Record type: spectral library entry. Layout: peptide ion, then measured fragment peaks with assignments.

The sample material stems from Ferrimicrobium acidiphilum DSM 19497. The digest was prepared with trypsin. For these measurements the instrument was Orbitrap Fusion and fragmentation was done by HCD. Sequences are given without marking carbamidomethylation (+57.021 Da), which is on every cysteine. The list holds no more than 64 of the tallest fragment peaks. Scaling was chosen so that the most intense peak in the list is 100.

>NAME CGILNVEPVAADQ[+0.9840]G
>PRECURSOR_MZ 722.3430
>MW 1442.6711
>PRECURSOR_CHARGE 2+
mass=786.385, height=100 [b7]
mass=658.309, height=61 [y7]
mass=245.078, height=61 [internal DQ[+0.9840]]
mass=187.071, height=57 [y2-H2O]
mass=640.314, height=52 [b6-NH3]
mass=769.362, height=50 [b7-NH3]
mass=331.144, height=46 [b3]
mass=657.340, height=46 [b6]
mass=454.230, height=38 [internal PVAAD]
mass=982.505, height=38 [b9]
mass=217.081, height=30 [internal DQ[+0.9840]-CO]
mass=583.274, height=27 [internal PVAADQ[+0.9840]]
mass=258.108, height=25 [internal AAD]
mass=541.245, height=25 [b5-NH3]
mass=197.128, height=22 [internal PV]
mass=875.882, height=22
mass=442.222, height=20
mass=302.099, height=20 [y3-H2O]
mass=320.108, height=20 [y3]
mass=169.134, height=18 [internal PV-CO]
mass=268.165, height=17 [internal PVA]
mass=316.116, height=15 [internal ADQ[+0.9840]]
mass=387.157, height=15
mass=339.202, height=15 [internal PVAA]
mass=558.273, height=14 [b5]
mass=1053.543, height=14 [b10]
mass=205.082, height=14 [y2]
mass=462.183, height=13 [y5]
mass=1128.568, height=13
mass=565.262, height=12
mass=612.329, height=12
mass=143.081, height=12 [internal AA]
mass=687.573, height=12
mass=543.465, height=11
mass=218.060, height=10 [b2]
mass=480.278, height=10
mass=379.202, height=10
mass=207.445, height=10
mass=143.882, height=8
END
Posterior probability: 0.98

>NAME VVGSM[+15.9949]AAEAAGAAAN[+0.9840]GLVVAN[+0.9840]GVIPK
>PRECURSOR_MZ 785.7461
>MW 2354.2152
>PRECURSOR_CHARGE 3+
mass=798.473, height=100 [y8]
mass=897.540, height=82 [y9]
mass=699.405, height=56 [y7]
mass=516.246, height=52
mass=993.464, height=49
mass=1182.673, height=48 [y12]
mass=551.764, height=40
mass=244.165, height=37 [y2]
mass=1031.483, height=36 [b12]
mass=480.727, height=29
mass=960.446, height=28 [b11]
mass=628.367, height=25 [y6]
mass=1102.519, height=25 [b13]
mass=623.826, height=21
mass=903.426, height=19 [b10]
mass=587.281, height=18
mass=1345.620, height=18
mass=1254.710, height=17 [y13 13C]
mass=1253.711, height=16 [y13]
mass=1173.550, height=16 [b14]
mass=1010.619, height=15 [y10]
mass=832.387, height=14 [b9]
mass=807.385, height=13
mass=761.349, height=12 [b8]
mass=692.360, height=12
mass=1246.635, height=12
mass=963.521, height=11
mass=555.316, height=11
mass=1092.550, height=11
mass=452.212, height=10
mass=829.471, height=10
mass=780.404, height=10
mass=632.308, height=10 [b7]
mass=513.339, height=9 [y5]
mass=673.811, height=9
mass=456.243, height=8
mass=654.384, height=8
mass=1067.654, height=8 [y11]
mass=171.149, height=7 [a2]
mass=385.208, height=7 [internal N[+0.9840]GLV]
mass=536.272, height=7
mass=729.838, height=7
mass=904.406, height=7
mass=357.252, height=6 [y3]
mass=829.963, height=6
mass=1164.646, height=6
mass=546.790, height=6
mass=627.360, height=6 [y13^2+]
mass=199.144, height=6 [b2]
mass=1264.632, height=6
mass=315.129, height=6 [internal AAN[+0.9840]G]
mass=932.429, height=6
mass=1163.604, height=6
mass=1193.578, height=5
mass=730.356, height=5
mass=762.343, height=5
mass=1441.721, height=5
mass=1458.695, height=5 [b17]
mass=864.469, height=5
mass=814.385, height=5 [b9-H2O]
mass=311.171, height=5
mass=939.512, height=5
mass=673.312, height=5
mass=416.695, height=5
END
Posterior probability: 0.99